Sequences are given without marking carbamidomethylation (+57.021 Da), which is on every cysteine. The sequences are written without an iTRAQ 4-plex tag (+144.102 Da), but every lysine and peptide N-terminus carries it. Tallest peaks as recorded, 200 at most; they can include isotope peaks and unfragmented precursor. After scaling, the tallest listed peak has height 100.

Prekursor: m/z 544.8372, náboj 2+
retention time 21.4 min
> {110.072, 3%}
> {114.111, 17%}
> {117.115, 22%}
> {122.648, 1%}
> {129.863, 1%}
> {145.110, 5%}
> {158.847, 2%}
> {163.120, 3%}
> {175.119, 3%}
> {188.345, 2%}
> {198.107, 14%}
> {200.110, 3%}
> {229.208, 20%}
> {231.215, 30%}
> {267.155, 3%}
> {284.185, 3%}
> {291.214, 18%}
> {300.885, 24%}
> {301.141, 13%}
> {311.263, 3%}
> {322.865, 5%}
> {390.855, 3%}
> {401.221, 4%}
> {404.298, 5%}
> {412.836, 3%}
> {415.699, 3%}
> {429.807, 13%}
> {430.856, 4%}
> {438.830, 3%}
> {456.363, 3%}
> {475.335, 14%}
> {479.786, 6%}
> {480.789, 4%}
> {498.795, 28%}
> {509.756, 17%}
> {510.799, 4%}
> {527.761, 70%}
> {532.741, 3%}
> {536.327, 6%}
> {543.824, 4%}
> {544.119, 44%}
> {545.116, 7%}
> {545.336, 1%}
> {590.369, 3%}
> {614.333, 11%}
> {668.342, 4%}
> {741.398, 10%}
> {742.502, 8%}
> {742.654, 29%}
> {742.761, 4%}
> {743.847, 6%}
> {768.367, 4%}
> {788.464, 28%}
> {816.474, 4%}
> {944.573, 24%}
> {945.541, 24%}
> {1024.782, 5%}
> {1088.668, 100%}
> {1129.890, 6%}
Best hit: RPTDALK 90%
PTMs: only the fixed ones
Monoisotopic mass: 1087.6593 Da
Backbone bonds with an ion: 5 of 6
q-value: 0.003
Measured neutral mass: 1087.660 Da
Residues whose order the peaks leave open: P2-T3
Peak identities:
1088.668 precursor
788.464 y6
117.115 reporter ion
291.214 y1
114.111 reporter ion
475.335 y3
614.333 b4
536.327 precursor-NH3^2+
145.110 tag ion
404.298 y2
668.342 b5-NH3
590.369 y4

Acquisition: This one is from Neisseria gonorrhoeae. Experimental condition: material: cells; medium: GC agar; time: 20 h growth; extract: whole-cell lysate, tryptic peptides; itraq channels: reference strain ATCC 49226 (114) and three cephalosporin-resistant clinical isolates (115, 116, 117). The digest was prepared with trypsin. Acquisition was done on Q Exactive.